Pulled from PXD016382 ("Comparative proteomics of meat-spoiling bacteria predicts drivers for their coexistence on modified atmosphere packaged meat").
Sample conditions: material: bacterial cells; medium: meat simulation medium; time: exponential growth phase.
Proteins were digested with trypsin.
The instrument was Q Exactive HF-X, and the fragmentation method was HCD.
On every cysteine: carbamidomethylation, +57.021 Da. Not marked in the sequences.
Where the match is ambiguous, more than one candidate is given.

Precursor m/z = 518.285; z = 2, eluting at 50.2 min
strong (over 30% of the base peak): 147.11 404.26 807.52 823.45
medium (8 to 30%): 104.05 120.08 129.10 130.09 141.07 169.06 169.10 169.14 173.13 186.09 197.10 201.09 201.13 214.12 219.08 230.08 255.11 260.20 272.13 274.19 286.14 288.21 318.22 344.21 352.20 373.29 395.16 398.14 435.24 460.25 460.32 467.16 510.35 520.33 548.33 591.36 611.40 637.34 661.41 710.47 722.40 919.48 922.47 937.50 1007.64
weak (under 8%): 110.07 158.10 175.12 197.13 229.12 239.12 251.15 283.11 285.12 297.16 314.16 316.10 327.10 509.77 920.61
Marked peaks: y1 = 175.12, y2 = 274.19, y5 = 637.34, b2 = 229.12, b3 = 286.14, y1-NH3 = 158.10, a2 = 201.13, parent-NH3++ = 509.77, imm. F = 120.08
Potential peptides:
  LN[Deamidated]GLFTDVR, 0.90
Chemical formula: C46H74N12O15
Residues the ladder does not order: L1-N2, F5-D7